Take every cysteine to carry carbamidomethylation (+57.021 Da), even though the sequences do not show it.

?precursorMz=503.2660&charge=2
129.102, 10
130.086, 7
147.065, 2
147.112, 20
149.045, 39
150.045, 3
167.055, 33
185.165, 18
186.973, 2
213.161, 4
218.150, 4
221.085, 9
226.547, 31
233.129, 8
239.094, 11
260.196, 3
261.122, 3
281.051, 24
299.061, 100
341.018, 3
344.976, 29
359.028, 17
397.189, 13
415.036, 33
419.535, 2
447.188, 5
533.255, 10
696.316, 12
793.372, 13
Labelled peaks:
- 129.10: y1-H2O
- 130.09: y1-NH3
- 147.11: y1
- 185.17: a2
- 213.16: b2
- 218.15: y2
- 397.19: y7++
- 447.19: int. PYAD
- 533.26: y5
- 696.32: y6
- 793.37: y7
First choice: LVPYADEAK
Match confidence: 99%
Modifications: none | Formula: C46H72N10O15 | Monoisotopic mass: 1004.5179 Da | Mass error: -0.4 ppm | Matched intensity: 25% | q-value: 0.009 | Precursor neutral mass: 1004.517 Da

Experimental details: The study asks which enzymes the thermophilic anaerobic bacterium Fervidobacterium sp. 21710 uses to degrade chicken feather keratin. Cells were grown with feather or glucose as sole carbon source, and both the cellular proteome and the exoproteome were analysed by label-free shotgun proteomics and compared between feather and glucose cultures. Sample conditions: organism: Fervidobacterium sp; strain: DSM 21710; genome: CP126500. Proteolysis was carried out with trypsin. MS/MS acquired on Orbitrap Exploris 480.